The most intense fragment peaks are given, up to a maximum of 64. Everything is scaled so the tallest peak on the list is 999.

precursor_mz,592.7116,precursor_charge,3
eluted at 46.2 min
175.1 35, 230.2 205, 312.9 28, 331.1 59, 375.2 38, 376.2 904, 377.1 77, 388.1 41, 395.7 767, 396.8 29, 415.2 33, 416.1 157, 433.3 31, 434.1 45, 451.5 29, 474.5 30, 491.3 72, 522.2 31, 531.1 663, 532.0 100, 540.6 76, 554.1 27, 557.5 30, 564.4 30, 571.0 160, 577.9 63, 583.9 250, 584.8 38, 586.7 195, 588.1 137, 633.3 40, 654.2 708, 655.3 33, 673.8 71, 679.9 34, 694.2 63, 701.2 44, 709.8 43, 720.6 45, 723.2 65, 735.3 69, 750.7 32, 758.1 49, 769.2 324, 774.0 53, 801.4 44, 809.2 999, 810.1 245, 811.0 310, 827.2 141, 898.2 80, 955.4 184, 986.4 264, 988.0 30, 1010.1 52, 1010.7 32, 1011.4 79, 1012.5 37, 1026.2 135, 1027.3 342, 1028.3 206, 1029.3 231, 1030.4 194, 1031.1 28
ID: [TMT6plex]-TVSLQIDGK[TMT6plex]K[TMT6plex], probability 0.85
Mods: a TMT 6/10/11-plex tag on the N-terminus, a TMT 6/10/11-plex tag on K9 and a TMT 6/10/11-plex tag on K10 | Elemental formula: C71[13C]12H145N16[15N]3O22 | Theoretical neutral mass: 1775.1125 Da | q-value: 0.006 | Organism: Mus musculus | Order not shown by the fragments: V2-D7, G8-K9
Ions assigned: y1 = 376.2; y3++ = 395.7; b1 = 331.1; b7 = 986.4; b9++ = 701.2; p-H2O+++ = 586.7; y1 iso1 = 377.1

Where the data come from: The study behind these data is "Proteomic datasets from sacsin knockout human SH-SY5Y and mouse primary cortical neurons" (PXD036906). Sample: Mus musculus. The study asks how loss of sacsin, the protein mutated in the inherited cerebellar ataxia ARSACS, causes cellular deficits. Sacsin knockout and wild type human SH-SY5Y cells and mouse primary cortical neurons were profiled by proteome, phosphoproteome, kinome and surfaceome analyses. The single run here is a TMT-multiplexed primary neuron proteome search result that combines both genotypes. Protease for the digest: trypsin. Fragmentation = CID. Fragment m/z values are accurate only to about 0.5.